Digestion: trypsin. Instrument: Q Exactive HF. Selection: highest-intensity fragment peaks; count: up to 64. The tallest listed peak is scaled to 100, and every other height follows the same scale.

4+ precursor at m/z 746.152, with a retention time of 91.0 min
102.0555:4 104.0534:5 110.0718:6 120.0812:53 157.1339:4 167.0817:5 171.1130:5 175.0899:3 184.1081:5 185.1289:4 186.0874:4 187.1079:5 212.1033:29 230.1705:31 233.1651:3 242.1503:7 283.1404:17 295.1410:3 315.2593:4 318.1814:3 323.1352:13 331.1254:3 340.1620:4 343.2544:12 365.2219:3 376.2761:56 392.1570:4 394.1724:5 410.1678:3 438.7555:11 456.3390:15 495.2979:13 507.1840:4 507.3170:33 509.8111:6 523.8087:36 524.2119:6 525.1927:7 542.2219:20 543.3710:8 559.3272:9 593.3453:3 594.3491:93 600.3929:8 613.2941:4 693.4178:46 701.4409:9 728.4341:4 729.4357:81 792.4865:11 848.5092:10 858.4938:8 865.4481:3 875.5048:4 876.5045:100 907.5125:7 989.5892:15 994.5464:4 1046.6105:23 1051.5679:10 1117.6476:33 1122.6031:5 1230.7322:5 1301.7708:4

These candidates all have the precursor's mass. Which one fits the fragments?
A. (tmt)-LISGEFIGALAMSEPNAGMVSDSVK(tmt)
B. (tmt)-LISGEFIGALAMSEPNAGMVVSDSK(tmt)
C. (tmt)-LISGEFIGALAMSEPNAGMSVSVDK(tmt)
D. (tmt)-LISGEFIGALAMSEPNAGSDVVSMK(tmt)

Option D. Ion matches (b and y): 15 for A, 15 for B, 15 for C and 20 for D.

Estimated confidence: high, 99%
Interpreted peaks:
102.0555 → Imm-E
104.0534 → Imm-M
120.0812 → Imm-F
157.1339 → int(AL-CO)
171.1130 → int(IG)
184.1081 → int(PN-CO)
185.1289 → int(AL)
186.0874 → int(NA)
187.1079 → int(VS)
212.1033 → int(PN)
230.1705 → intact tag
242.1503 → int(IGA)
283.1404 → int(PNA)
315.2593 → a1
318.1814 → int(FIG)
331.1254 → int(AGSD)
340.1620 → int(PNAG)
343.2544 → b1
376.2761 → y1
456.3390 → b2
507.3170 → y2
542.2219 → int(PNAGSD)
543.3710 → b3
594.3491 → y3
600.3929 → b4
693.4178 → y4
701.4409 → a5
729.4357 → b5
792.4865 → y5
848.5092 → a6
858.4938 → b6-H2O
876.5045 → b6
907.5125 → y6
989.5892 → b7
994.5464 → y7
1046.6105 → b8
1051.5679 → y8
1117.6476 → b9
1122.6031 → y9
1230.7322 → b10
1301.7708 → b11